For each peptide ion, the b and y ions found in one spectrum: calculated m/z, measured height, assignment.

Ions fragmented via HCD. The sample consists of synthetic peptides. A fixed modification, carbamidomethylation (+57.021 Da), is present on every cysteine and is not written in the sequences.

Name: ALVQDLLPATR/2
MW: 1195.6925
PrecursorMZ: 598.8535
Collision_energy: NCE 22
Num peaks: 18
175.119 2 y1
185.128 32 b2
276.167 2 y2
284.197 25 b3
347.204 2 y3
412.255 9 b4
444.257 100 y4
457.259 26 y8++
506.793 50 y9++
527.282 11 b5
557.341 35 y5
563.335 3 y10++
640.366 17 b6
670.425 19 y6
753.451 25 b7
785.452 42 y7
913.510 41 y8
1012.579 11 y9

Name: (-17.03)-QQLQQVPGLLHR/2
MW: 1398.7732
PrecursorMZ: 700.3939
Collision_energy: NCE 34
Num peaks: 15
175.119 10 y1
240.098 16 b2
312.178 8 y2
346.714 4 y6++
353.182 27 b3
425.262 4 y3
481.241 13 b4
595.367 4 y5
609.299 11 b5
692.420 100 y6
708.367 4 b6
791.489 18 y7
919.547 17 y8
1047.606 5 y9
1160.690 1 y10

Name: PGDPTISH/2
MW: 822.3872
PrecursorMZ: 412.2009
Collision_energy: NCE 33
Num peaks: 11
155.081 13 b2
156.077 100 y1
243.109 45 y2
270.108 33 b3
277.650 3 y5++
356.193 8 y3
457.241 7 y4
468.209 3 b5
554.293 34 y5
669.320 3 y6
726.342 10 y7

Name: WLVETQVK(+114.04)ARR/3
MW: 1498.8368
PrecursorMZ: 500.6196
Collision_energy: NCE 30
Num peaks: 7
175.119 2 y1
300.171 6 b2
436.265 1 y6++
486.789 10 y7++
551.310 23 y8++
600.844 100 y9++
657.386 50 y10++